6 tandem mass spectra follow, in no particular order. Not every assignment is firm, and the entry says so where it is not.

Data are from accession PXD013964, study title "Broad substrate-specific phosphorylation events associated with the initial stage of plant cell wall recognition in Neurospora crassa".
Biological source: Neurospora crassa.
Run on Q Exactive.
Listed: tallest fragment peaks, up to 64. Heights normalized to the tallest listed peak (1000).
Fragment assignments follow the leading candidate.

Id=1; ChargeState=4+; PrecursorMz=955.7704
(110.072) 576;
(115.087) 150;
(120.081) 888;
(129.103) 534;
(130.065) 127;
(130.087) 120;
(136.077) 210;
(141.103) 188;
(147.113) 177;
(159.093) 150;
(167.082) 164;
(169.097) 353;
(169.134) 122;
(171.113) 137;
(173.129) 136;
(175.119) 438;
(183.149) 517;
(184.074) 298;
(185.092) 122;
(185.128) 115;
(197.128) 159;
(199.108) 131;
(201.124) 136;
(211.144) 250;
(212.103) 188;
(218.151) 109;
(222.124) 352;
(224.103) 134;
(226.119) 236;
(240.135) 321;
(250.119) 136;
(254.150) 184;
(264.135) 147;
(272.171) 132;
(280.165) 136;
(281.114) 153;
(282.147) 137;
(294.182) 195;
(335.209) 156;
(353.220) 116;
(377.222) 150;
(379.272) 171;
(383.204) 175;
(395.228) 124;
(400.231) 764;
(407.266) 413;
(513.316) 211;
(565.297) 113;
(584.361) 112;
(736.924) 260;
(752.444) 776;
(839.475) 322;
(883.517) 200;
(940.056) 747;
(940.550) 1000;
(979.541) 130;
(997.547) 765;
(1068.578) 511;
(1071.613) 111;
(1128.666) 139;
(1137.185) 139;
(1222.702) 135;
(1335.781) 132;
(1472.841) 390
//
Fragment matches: none made
Candidate peptides: no peptide assigned

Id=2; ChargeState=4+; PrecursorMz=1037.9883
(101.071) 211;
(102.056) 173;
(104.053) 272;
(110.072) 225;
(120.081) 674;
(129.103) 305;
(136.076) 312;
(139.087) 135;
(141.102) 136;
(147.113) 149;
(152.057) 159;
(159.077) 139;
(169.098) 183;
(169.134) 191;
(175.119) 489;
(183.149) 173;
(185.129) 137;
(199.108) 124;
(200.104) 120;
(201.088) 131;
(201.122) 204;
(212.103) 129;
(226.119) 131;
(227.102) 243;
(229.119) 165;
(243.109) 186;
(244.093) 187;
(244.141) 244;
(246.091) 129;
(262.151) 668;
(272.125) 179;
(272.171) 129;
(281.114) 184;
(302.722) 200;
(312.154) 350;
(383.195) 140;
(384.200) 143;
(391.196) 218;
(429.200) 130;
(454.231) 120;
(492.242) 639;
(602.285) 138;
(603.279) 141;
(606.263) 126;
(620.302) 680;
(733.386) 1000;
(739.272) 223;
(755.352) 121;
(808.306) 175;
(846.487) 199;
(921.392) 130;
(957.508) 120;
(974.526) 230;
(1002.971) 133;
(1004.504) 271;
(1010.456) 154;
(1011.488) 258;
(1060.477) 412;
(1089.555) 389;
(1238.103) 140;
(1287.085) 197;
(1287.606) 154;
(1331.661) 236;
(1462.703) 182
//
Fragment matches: none made
Candidate peptides: not identified

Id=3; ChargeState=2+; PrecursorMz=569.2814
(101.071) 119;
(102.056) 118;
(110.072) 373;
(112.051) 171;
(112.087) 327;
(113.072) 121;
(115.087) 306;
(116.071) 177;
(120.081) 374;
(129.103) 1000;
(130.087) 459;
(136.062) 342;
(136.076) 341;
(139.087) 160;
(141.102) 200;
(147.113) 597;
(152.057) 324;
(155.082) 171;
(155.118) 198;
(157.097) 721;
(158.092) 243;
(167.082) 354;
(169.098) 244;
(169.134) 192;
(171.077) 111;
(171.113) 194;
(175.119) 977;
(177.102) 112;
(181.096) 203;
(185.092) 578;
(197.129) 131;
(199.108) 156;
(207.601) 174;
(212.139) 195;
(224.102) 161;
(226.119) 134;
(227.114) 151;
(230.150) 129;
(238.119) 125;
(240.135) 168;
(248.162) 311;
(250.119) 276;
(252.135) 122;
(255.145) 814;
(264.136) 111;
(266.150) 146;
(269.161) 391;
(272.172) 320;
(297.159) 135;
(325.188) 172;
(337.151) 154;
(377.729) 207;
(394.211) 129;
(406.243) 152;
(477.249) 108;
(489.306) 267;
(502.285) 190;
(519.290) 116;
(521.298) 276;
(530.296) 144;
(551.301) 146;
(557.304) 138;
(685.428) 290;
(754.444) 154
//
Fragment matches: 129.103 is y1-H2O; 130.087 is y1-NH3; 147.113 is y1; 157.097 is a2; 167.082 is b2-H2O; 185.092 is b2; 230.150 is y2-H2O; 248.162 is y2; 325.188 is internal-PVGA; 377.729 is y8-H3PO4^2; 477.249 is y9^2; 489.306 is y5; 685.428 is y7; 754.444 is y8-H3PO4
Candidate peptides: {"SPTS(+79.97)PVGALTK": "98%"}
PTMs: phosphorylation on S4

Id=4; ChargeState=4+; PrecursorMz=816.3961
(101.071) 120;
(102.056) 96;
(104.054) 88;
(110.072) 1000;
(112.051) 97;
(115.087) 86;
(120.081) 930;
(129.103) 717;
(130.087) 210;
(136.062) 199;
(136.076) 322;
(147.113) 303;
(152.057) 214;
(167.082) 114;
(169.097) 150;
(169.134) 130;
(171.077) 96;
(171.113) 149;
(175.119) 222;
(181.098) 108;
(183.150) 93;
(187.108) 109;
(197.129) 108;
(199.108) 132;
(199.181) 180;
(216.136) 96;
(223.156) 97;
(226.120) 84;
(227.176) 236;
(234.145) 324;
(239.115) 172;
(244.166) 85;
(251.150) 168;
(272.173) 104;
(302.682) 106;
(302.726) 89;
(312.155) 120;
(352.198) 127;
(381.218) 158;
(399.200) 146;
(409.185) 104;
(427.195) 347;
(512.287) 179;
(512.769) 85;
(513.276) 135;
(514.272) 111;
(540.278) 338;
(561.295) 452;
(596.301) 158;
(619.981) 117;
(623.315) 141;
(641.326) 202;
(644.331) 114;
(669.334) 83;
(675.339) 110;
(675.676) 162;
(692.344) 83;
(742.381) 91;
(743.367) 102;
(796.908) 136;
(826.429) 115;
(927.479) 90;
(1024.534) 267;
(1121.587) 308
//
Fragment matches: none made
Candidate peptides: unassigned

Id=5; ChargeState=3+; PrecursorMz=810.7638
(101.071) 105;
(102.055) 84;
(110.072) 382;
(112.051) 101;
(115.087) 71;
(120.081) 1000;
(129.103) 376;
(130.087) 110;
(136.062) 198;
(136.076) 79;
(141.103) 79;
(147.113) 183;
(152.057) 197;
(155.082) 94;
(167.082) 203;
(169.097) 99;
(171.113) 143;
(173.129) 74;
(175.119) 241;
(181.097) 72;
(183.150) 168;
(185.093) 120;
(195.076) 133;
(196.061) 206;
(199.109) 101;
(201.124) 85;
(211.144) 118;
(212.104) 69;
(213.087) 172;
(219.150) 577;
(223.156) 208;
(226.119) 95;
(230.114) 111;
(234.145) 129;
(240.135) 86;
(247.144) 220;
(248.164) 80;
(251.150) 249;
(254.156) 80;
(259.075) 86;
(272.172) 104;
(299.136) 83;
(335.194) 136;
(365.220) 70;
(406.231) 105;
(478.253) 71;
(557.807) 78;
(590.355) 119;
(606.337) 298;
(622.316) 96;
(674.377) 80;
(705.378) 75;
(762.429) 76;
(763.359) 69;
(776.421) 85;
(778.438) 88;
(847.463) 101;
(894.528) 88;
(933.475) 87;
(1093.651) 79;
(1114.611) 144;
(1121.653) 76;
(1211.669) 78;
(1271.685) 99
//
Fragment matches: 101.071 is imm. Q; 120.081 is imm. F; 129.103 is y1-H2O; 130.087 is y1-NH3; 147.113 is y1; 219.150 is a2; 234.145 is y2; 247.144 is b2; 335.194 is y3; 365.220 is internal-LPPG; 406.231 is y4; 557.807 is y12^2; 590.355 is y6; 606.337 is y13^2; 705.378 is y7; 776.421 is y8; 847.463 is y9; 894.528 is y18^2; 1114.611 is y12; 1121.653 is b10-H3PO4; 1211.669 is y13
Candidate peptides: {"FVTQS(+79.97)PLRPLPPGLAADLAATSK": "85%", "FVT(+79.97)QSPLRPLPPGLAADLAATSK": "10%"}
PTMs: phosphorylation on S5

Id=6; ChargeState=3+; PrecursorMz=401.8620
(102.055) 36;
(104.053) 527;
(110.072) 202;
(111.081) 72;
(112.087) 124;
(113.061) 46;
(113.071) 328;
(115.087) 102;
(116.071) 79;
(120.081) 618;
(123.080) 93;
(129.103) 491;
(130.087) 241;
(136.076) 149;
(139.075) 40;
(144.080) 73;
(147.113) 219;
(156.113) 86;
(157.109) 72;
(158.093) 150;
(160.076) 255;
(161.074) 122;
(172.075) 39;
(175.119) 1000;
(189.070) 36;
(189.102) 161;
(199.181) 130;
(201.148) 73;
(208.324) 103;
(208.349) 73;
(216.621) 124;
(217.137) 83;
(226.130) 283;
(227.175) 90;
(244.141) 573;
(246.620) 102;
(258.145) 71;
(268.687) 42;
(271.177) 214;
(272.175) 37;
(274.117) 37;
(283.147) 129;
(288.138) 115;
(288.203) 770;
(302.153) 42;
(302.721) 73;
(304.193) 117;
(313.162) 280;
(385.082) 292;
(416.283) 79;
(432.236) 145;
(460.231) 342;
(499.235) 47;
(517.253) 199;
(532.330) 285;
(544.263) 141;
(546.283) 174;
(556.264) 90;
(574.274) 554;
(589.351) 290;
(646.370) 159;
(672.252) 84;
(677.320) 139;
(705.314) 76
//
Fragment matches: 104.053 is imm. M; 112.087 is imm. R-NH3; 120.081 is imm. F; 157.109 is y1-H2O; 158.093 is y1-NH3; 161.074 is internal-GM-CO; 175.119 is y1; 189.070 is internal-GM; 199.181 is internal-LL-CO; 201.148 is y3^2; 226.130 is b2-H2O; 227.175 is internal-LL; 244.141 is b2; 271.177 is y2-NH3; 272.175 is y2-NH3 isotope; 288.203 is y2; 302.153 is internal-GML; 313.162 is b3-H3PO4; 460.231 is b4-H3PO4; 517.253 is b5-H3PO4; 532.330 is y4; 574.274 is b6-H3PO4; 589.351 is y5; 646.370 is y6; 672.252 is b6; 705.314 is b7-H3PO4
Candidate peptides: {"RSS(+79.97)FGGMLLR": "65%", "RS(+79.97)SFGGMLLR": "30%"}